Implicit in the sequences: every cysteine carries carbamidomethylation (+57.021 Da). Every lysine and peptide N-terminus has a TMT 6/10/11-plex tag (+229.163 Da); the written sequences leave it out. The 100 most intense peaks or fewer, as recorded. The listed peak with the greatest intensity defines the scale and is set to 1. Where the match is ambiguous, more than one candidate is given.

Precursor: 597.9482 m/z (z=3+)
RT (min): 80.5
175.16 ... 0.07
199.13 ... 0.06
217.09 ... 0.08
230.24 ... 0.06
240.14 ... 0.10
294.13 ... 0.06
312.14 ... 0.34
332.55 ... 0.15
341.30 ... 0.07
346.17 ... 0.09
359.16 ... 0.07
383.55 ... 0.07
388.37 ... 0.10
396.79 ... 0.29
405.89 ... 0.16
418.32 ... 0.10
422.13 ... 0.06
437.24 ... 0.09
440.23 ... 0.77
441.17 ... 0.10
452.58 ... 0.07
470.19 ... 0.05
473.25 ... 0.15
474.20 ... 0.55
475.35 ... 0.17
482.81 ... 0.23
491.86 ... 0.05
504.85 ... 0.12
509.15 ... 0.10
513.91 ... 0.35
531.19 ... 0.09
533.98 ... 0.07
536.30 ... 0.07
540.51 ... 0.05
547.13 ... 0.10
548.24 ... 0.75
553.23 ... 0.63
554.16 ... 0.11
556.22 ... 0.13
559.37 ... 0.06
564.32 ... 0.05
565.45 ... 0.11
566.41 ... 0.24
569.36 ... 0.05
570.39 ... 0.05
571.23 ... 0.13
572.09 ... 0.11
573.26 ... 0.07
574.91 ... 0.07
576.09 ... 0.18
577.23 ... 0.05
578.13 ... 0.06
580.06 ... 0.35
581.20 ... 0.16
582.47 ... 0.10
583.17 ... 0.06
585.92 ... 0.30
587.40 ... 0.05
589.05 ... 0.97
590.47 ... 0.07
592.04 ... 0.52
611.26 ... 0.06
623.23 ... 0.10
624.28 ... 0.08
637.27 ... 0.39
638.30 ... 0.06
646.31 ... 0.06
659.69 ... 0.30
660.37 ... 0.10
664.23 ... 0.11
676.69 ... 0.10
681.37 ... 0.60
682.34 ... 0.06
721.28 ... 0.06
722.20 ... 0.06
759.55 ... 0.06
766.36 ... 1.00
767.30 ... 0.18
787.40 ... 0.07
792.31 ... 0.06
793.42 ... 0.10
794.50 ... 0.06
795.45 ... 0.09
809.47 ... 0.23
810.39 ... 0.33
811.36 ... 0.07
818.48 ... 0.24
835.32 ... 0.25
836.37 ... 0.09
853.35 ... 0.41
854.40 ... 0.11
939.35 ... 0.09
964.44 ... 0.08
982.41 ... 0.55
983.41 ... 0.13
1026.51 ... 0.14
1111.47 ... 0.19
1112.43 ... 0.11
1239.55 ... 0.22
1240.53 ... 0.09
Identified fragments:
- 175.16: y1+ +R
- 312.14: y2+ +H
- 440.23: y3+ +Q
- 553.23: y4+ +I
- 681.37: y5+ +Q
- 341.30: y5++
- 810.39: y6+ +E
- 405.89: y6++
- 939.35: y7+ +E
- 470.19: y7++
- 1026.51: y8+ +S
- 513.91: y8++
- 659.69: y10++ +YE
- 359.16: b1+ +E
- 474.20: b2+ +D
- 637.27: b3+ +Y
- 766.36: b4+ +E
- 853.35: b5+ +S
- 982.41: b6+ +E
- 491.86: b6++
- 1111.47: b7+ +E
- 556.22: b7++
- 1239.55: b8+ +Q
- 676.69: b9++ +I
- 809.47: b11++ +QH
- 294.13: y2-H2O+
- 536.30: y4-NH3+
- 793.42: y6-NH3+
- 396.79: y6-H2O++
- 504.85: y8-H2O++
- 835.32: b5-H2O+
- 964.44: b6-H2O+
- 482.81: b6-H2O++
- 611.26: b8-H2O++
- 592.04: parent-H2O+++
- 441.17: y3+ isotope
- 475.35: b2+ isotope
- 554.16: y4+ isotope
- 638.30: b3+ isotope
- 682.34: y5+ isotope
- 767.30: b4+ isotope
- 794.50: y6-NH3+ isotope
- 811.36: y6+ isotope
- 836.37: b5-H2O+ isotope
- 854.40: b5+ isotope
- 983.41: b6+ isotope
- 1112.43: b7+ isotope
- 1240.53: b8+ isotope
Best match: EDYESEEQIQHR, 99%
Formula: C72[13C]4H115N20[15N]O29; Calculated mass: 1790.8274 Da; Precursor error: -2.6 ppm; Matched intensity: 62%; Bond coverage: 11 of 11; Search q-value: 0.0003; Observed mass: 1790.823 Da; Cleavage: one end was not made by the enzyme; Order taken from the database: none

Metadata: This one is from Rattus norvegicus. Sample conditions: strain: Han Wistar (RjHan:WI); time: 12 weeks on diet; diet: CDAA and CSAA animals mixed in one TMT plex. Protein digestion was performed with trypsin. Recorded with CID fragmentation (instrument: Orbitrap Fusion Lumos). Low-resolution MS/MS; allow 0.5 m/z on fragment masses.